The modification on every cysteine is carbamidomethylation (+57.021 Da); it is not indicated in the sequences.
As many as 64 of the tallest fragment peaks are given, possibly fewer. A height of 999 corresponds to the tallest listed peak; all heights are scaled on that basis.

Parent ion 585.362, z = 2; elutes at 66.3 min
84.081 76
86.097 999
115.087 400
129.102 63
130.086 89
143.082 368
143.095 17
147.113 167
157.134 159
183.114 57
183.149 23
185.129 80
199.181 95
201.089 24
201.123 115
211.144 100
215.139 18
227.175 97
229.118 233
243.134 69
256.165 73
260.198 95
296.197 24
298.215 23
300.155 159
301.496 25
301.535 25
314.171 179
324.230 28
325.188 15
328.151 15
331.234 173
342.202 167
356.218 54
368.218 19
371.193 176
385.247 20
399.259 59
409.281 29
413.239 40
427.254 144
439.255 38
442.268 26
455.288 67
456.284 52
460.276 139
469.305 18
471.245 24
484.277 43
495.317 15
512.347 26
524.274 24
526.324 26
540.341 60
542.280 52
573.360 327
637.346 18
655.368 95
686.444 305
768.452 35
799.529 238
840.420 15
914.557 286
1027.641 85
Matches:
1. AALDLILEAIK (medium)
2. AALDLIIEAIK (very low)
Mass alone cannot separate the I and L versions.
Measured neutral mass: 1168.709 Da
Peak assignments for the first candidate:
84.081,immonium K-NH3
86.097,immonium L/I
115.087,a2
129.102,y1-H2O
130.086,y1-NH3
143.082,b2
147.113,y1
157.134,internal AL-CO
185.129,internal AL
199.181,internal LI-CO
201.123,internal LD-CO
215.139,internal LE-CO
227.175,internal LI
229.118,internal LD
243.134,internal LE
256.165,b3
260.198,y2
300.155,internal ALD
314.171,internal LEA
331.234,y3
342.202,internal LDL
356.218,internal ILE
371.193,b4
413.239,internal ALDL
427.254,internal ILEA
442.268,y4-H2O
455.288,internal LDLI
456.284,a5
460.276,y4
469.305,internal LILE
484.277,b5
573.360,y5
686.444,y6
799.529,y7
914.557,y8
1027.641,y9

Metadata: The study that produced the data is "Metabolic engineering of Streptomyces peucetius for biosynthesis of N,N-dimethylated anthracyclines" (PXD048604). Sample organism: Streptomyces peucetius subsp. caesius. Proteins were subjected to digestion with trypsin. Instrument and fragmentation method: Q Exactive HF, HCD.